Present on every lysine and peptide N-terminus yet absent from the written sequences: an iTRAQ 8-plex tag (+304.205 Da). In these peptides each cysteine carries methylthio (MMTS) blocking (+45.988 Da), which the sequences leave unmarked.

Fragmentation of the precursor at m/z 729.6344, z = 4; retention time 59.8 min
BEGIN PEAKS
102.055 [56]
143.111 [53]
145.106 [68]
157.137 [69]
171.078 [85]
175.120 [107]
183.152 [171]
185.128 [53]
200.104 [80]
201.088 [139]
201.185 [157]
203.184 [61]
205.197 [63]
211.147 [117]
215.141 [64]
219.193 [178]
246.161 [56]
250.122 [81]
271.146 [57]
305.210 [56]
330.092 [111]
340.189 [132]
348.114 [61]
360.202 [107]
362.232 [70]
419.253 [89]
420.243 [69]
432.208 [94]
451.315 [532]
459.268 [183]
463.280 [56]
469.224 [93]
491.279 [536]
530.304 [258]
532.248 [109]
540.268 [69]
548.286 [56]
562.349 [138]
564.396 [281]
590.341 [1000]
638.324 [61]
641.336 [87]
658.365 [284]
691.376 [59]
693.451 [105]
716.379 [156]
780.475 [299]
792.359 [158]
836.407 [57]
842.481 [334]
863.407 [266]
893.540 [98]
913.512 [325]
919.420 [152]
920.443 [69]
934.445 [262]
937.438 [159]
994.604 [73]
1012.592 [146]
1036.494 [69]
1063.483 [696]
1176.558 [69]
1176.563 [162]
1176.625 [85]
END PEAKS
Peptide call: GEVPCTVTSASPLEEATLSELK
Estimated probability: 99%
Modifications: only the fixed ones | Chemical formula: C111[13C]14H211N29[15N]2O43S2 | Error: -1.5 ppm | Intensity explained: 37% | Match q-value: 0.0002 | Protein's organism: Homo sapiens | Residues the ladder does not order: P4-C5, T8-A16, T17-L18
Matched peaks: 102.055 -> imm. E, 305.210 -> tag ion, 362.232 -> b1, 451.315 -> y1, 463.280 -> a2, 469.224 -> internal PLEE, 491.279 -> b2, 562.349 -> a3, 564.396 -> y2, 590.341 -> b3, 693.451 -> y3, 780.475 -> y4, 836.407 -> b5, 919.420 -> b6-H2O, 937.438 -> b6, 994.604 -> y6, 1036.494 -> b7

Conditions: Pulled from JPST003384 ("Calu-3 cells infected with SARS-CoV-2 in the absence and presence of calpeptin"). Material from Homo sapiens was analysed. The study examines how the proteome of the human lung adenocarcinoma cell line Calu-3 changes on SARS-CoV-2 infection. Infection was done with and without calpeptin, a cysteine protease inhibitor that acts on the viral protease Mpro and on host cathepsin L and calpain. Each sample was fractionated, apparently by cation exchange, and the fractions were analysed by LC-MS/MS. Sample conditions: strain: Calu-3; material: cells. Proteolysis: trypsin. Recorded on TripleTOF 5600.